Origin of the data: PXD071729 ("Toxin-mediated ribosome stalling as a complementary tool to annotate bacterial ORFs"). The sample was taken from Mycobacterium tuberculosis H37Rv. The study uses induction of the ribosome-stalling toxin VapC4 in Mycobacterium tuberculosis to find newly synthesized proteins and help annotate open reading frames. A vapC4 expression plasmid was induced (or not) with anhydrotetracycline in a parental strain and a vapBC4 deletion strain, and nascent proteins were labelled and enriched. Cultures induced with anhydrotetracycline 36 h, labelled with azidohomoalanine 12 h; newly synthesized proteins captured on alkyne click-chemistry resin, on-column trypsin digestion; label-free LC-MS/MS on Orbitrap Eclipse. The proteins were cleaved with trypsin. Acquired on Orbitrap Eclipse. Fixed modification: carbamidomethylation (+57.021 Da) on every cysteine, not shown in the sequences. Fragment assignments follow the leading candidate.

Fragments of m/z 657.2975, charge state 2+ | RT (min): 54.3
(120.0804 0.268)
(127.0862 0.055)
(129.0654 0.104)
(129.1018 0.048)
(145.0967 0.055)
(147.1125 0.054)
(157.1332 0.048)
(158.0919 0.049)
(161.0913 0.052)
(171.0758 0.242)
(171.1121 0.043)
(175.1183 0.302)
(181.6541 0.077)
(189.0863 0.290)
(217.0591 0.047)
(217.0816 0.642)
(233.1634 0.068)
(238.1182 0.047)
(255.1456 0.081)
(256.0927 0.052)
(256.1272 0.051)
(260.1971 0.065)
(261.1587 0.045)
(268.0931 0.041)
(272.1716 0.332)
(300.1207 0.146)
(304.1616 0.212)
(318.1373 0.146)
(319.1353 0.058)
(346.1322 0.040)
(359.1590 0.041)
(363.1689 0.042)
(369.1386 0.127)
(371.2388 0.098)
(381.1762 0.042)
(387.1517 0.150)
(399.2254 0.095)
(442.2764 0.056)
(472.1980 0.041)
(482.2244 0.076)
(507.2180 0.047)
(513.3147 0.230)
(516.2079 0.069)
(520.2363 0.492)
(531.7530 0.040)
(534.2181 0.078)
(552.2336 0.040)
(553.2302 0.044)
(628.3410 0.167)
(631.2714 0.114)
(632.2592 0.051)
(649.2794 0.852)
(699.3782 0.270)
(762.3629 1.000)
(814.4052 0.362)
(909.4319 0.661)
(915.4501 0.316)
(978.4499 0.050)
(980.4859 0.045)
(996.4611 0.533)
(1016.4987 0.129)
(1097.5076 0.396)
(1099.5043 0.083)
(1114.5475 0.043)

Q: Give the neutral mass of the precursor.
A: That works out to 1312.580 Da: (m/z − 1.00728) × 2.

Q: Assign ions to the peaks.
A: y1 at 175.1183, y2 at 304.1616, y4 at 520.2363, y5 at 649.2794, y6 at 762.3629, y7 at 909.4319, y8 at 996.4611, y9 at 1097.5076, b2 at 217.0816, b5 at 552.2336, y1-NH3 at 158.0919, y5-H2O at 631.2714, y8-H2O at 978.4499, b3-H2O at 300.1207, b4-H2O at 387.1517, b5-H2O at 534.2181, a2 at 189.0863, int FI-CO at 233.1634, int FI at 261.1587, immonium F at 120.0804

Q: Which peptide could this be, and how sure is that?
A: TDTSFIESEER
Confidence: 0.99

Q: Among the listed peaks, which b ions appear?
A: b2 and b5.

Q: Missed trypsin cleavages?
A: No.